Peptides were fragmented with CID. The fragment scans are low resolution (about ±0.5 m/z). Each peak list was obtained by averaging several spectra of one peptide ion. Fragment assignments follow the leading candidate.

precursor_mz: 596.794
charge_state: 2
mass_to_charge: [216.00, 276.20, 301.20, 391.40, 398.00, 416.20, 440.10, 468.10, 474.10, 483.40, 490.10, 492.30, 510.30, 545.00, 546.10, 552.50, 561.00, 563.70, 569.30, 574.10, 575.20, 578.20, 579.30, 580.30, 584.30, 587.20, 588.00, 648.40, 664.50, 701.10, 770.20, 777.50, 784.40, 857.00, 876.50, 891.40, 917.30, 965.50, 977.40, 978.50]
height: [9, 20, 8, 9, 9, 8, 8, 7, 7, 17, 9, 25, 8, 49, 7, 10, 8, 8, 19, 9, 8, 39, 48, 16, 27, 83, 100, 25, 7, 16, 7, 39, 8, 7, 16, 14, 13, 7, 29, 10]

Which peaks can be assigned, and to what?
| m/z | ion |
|---|---|
| 276.20 | y2 +TR |
| 391.40 | y3 +D |
| 492.30 | y4 +T |
| 648.40 | y6 +GV |
| 777.50 | y7 +E |
| 876.50 | y8 +V |
| 977.40 | y9 +T |
| 216.00 | b2 +SQ |
| 416.20 | b4 +TV |
| 917.30 | b9 |
| 584.30 | b6-18 |
| 784.40 | b8-18 |
| 588.00 | p-18(2+) |
| 978.50 | y9 isotope |

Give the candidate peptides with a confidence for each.
SQTVEGVTDTR (99%)